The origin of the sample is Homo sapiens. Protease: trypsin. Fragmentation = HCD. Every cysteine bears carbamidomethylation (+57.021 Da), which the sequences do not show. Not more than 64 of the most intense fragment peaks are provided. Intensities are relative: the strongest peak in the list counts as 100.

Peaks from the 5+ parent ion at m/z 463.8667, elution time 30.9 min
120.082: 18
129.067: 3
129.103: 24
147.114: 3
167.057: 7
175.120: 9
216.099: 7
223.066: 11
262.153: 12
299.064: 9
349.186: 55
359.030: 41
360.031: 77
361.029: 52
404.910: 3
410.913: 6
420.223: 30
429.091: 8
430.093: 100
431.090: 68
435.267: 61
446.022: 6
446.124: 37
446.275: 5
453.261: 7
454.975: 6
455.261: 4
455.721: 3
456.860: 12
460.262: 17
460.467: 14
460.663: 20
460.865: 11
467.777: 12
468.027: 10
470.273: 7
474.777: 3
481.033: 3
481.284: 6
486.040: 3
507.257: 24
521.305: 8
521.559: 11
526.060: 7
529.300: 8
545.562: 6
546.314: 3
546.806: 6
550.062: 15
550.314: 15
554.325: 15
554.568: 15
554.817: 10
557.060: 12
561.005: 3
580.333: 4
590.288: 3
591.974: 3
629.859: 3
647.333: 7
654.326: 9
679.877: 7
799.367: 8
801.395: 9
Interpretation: TNEKTRKVTTVKKFFSASSR
Estimated probability: 0.99
Modifications: none | Molecular formula: C101H171N31O31 | Calculated monoisotopic mass: 2314.2757 Da | Precursor error: +9.2 ppm | From protein: Rab5 GDP/GTP exchange factor (RABGEF1, Q9UJ41) | Measured neutral mass: 2314.297 Da | Stretches of unproven order: T1-N2, E3-V8
Annotated peaks: imm F (120.08), y1 (175.12), b2 (216.10), y2 (262.15), y3 (349.19), y4 (420.22), precursor-H2O^5 (460.26), precursor-H2O^5 iso1 (460.47), precursor-H2O^5 iso2 (460.66), precursor-H2O^5 iso3 (460.87), b8-H2O^2 (470.27), y5 (507.26), y9^2 (529.30), b10^2 (580.33), b11^2 (629.86), y6 (654.33), y12^2 (679.88), y7 (801.40)